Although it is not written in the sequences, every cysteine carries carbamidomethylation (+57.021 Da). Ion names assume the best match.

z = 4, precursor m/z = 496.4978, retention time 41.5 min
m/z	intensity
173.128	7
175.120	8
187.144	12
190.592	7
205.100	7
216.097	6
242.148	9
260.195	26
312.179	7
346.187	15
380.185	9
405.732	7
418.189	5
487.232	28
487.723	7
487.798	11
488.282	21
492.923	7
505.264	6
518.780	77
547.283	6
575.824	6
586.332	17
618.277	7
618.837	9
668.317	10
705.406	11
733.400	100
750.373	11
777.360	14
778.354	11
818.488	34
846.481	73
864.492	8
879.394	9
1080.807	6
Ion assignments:
mz,ion
175.120,y1 +R
312.179,y2 +H
405.732,y6++
518.780,y8++ +PE
346.187,y8+++
618.837,y10++ +SL
418.189,b4
618.277,b6 +AE
Possible sequences:
1. TTNTAEESLPEIQKEHR - 90%
Elemental formula: C82H135N25O32 | Calculated monoisotopic mass: 1981.9705 Da | Precursor error: -4.2 ppm | Explained intensity: 22% | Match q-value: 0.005 | Neutral mass: 1981.962 Da | Order not shown by the fragments: T1-T4, A5-E6, S8-L9, P10-E11, I12-E15

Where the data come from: The sample was sourced from Cricetulus griseus. Conditions of this sample: strain: CHO-K1 (monoclonal antibody producing); material: cells; medium: SFM-II; treatment: 37 °C (no shift). Peptides were produced with trypsin as the protease. These are HCD spectra acquired on Orbitrap Eclipse.